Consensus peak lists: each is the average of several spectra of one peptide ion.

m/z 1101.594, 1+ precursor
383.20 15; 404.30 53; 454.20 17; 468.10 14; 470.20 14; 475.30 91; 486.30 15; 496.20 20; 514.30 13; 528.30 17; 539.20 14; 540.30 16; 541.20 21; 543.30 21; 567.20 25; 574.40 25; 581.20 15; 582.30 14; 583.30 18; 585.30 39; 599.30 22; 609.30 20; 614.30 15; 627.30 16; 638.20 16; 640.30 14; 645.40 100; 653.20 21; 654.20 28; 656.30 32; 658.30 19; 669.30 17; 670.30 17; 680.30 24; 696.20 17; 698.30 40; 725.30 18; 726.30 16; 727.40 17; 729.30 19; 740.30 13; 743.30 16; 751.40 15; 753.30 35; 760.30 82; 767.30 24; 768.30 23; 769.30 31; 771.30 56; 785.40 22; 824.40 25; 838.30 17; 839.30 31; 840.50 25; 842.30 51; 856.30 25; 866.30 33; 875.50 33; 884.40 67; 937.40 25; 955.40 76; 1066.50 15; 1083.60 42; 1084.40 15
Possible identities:
1. LIDDAVAWAK - firm, 99%
Molecular formula: C51H80N12O15
Bond coverage: 8 of 9
Organism: Escherichia coli
Order not fixed by the main ion series: none
Assignments: y6+ = 645.40, y4+ = 475.30, y7+ = 760.30, b9+ = 955.40, b8+ = 884.40, y3+ = 404.30, prec-H2O+ = 1083.60, b7+ = 698.30, y8+ = 875.50, y5+ = 574.40, b7-H2O+ = 680.30, b6-H2O+ = 609.30, b5+ = 528.30, b6+ = 627.30

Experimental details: The sample was taken from Escherichia coli. Ion dissociation was performed by CID. The fragment scans are low resolution (about ±0.5 m/z).